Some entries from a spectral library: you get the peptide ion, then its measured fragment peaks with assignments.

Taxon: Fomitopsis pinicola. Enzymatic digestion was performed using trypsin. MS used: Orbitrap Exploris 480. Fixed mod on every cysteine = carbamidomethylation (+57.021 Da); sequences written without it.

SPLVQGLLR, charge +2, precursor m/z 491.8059
120.081 319
121.326 78
129.103 87
136.076 165
141.189 68
147.113 72
157.097 386 a2
174.582 66
174.606 97
175.120 252 y1
183.150 203 int PL-CO
185.092 523 b2
185.164 109
191.117 81
210.026 88
211.144 186 int PL
221.129 165
226.541 999
226.572 224
280.165 117 b3-H2O
298.177 452 b3
299.176 118
369.251 78
402.986 198
403.983 120
420.995 230
448.293 159 y8++
458.305 413 y4
569.344 123 y5-NH3
586.366 834 y5
685.436 840 y6
798.521 641 y7
P(correct): 99%